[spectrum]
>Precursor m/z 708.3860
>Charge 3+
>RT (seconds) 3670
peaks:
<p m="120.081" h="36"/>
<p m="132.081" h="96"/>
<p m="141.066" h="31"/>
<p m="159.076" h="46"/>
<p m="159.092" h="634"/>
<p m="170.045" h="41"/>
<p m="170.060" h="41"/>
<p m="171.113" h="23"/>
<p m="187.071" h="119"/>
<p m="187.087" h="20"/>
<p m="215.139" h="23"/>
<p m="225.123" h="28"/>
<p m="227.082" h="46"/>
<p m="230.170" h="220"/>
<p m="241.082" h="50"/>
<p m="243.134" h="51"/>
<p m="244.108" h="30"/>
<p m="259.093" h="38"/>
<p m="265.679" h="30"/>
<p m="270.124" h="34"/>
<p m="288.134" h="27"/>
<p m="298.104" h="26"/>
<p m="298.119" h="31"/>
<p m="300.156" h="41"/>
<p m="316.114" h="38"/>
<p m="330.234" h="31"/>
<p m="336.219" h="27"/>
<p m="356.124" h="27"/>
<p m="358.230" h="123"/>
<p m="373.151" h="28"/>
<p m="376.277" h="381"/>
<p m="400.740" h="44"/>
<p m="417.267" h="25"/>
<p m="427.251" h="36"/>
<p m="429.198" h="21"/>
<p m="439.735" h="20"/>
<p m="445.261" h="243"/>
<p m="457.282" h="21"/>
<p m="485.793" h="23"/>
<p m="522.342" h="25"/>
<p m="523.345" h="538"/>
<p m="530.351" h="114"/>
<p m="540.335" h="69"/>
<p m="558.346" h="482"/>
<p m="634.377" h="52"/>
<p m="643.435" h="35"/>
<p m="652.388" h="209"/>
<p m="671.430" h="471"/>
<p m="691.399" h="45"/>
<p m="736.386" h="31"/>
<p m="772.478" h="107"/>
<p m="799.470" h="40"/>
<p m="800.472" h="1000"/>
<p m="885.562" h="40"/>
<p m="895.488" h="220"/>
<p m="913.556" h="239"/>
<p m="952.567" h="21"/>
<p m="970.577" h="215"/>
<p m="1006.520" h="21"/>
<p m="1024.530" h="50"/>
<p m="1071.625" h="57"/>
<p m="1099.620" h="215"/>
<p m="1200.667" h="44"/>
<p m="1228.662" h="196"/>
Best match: [+229.1629]-QSILELGEEWGEFK[+229.1629] [99%]
Theoretical neutral mass: 2122.1352 Da
Precursor error: +0.4 ppm
Observed mass: 2122.136 Da
Order not shown by the fragments: W10-G11
Ion assignments: 120.081: F immonium | 159.076: int(GE-CO) | 159.092: W immonium | 171.113: int(LG) | 187.071: int(GE) | 215.139: int(LE-CO) | 225.123: int(LE-H2O) | 230.170: intact tag | 241.082: int(EE-H2O) | 243.134: int(LE) | 244.108: int(WG) | 259.093: int(EE) | 298.104: int(GEE-H2O) | 300.156: int(ELG) | 316.114: int(GEE) | 330.234: a1 | 358.230: b1 | 373.151: int(EWG) | 376.277: y1 | 417.267: a2 | 427.251: b2-H2O | 429.198: int(ELGE) | 439.735: y5-NH3(2+) | 445.261: b2 | 523.345: y2 | 530.351: a3 | 540.335: b3-H2O | 558.346: b3 | 634.377: y3-H2O | 643.435: a4 | 652.388: y3 | 671.430: b4 | 691.399: y4-H2O | 772.478: a5 | 800.472: b5 | 885.562: a6 | 895.488: y5 | 913.556: b6 | 952.567: b7-H2O | 970.577: b7 | 1006.520: y6-H2O | 1024.530: y6 | 1071.625: a8 | 1099.620: b8 | 1200.667: a9 | 1228.662: b9

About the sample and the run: Origin (species): Rattus norvegicus. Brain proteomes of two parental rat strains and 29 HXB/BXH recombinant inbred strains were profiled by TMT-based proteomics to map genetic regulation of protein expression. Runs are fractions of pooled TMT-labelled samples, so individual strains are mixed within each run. Sample conditions: material: whole brain. Cleavage enzyme: trypsin. The peptide ions were fragmented by HCD; the mass spectrometer was Orbitrap Fusion.